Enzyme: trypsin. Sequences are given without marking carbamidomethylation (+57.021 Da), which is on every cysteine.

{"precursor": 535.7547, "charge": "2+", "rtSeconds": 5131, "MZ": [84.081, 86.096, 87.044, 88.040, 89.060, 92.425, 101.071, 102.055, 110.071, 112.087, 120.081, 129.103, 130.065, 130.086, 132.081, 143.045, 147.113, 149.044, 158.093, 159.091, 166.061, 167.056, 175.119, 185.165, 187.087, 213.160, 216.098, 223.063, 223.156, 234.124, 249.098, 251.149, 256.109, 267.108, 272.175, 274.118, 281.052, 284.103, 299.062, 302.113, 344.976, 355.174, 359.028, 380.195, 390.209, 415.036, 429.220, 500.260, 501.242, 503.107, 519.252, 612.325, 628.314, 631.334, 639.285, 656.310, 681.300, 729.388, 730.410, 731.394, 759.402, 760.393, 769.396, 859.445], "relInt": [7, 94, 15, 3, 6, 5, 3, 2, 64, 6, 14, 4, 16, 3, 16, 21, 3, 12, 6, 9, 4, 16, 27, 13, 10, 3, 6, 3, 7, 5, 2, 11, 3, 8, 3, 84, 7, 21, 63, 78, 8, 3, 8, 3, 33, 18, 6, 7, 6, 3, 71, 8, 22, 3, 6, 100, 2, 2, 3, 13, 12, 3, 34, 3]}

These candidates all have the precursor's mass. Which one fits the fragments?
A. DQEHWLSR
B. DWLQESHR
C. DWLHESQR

C (DWLHESQR). Matching the b and y ions to the spectrum gives 1 for A, 4 for B and 7 for C.

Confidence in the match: 99%
Fragment annotation: 86.096 [immonium L/I], 88.040 [a(1)], 101.071 [immonium Q], 102.055 [immonium E], 110.071 [immonium H], 112.087 [immonium R-NH3], 158.093 [y(1)-NH3], 159.091 [immonium W], 175.119 [y(1)], 216.098 [int. SQ], 223.156 [int. LH-CO], 249.098 [int. HE-H2O], 251.149 [int. LH], 267.108 [int. HE], 274.118 [a(2)], 284.103 [b(2)-H2O], 302.113 [b(2)], 380.195 [int. LHE], 390.209 [y(3)], 501.242 [y(4)-H2O], 519.252 [y(4)], 639.285 [y(5)-NH3], 656.310 [y(5)], 681.300 [b(5)], 769.396 [y(6)]